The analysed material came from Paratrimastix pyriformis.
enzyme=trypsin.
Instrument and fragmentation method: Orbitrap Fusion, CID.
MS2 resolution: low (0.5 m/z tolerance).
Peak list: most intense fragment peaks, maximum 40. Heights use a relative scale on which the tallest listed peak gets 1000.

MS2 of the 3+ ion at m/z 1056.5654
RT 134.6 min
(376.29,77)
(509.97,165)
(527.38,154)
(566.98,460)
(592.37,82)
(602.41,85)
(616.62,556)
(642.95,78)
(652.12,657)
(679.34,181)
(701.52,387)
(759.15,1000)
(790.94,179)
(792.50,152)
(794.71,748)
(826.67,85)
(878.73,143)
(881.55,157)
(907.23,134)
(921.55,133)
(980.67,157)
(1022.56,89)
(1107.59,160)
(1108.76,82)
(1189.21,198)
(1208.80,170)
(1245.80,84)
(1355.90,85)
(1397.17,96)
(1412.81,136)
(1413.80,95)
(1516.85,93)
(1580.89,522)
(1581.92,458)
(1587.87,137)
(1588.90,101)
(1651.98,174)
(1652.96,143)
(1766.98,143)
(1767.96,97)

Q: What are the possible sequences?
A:
1. (+229.16)-LALPEGAHNVAVDAPAGFTWELSSEK(+229.16) (prob. 0.99)

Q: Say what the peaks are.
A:
mz,ion
376.29,y1+
592.37,y3+
679.34,y4+
792.50,y5+
921.55,y6+
1107.59,y7+
1355.90,y9+
1412.81,y10+
1580.89,y12+
790.94,y12++
1651.98,y13+
826.67,y13++
1766.98,y14+
527.38,b3+
881.55,b7+
509.97,b8++
566.98,b9++
616.62,b10++
652.12,b11++
701.52,b12++
1516.85,b13+
759.15,b13++
1587.87,b14+
794.71,b14++
878.73,b16++
907.23,b17++
980.67,b18++
1397.17,b25++
642.95,b11-H2O++
1108.76,y7+ M+1
1413.80,y10+ M+1
1581.92,y12+ M+1
1588.90,b14+ M+1
1652.96,y13+ M+1
1767.96,y14+ M+1

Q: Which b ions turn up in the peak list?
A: b3, b7, b8, b9, b10, b11, b12, b13, b14, b16, b17, b18 and b25.

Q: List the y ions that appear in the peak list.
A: y1, y3, y4, y5, y6, y7, y9, y10, y12, y13 and y14.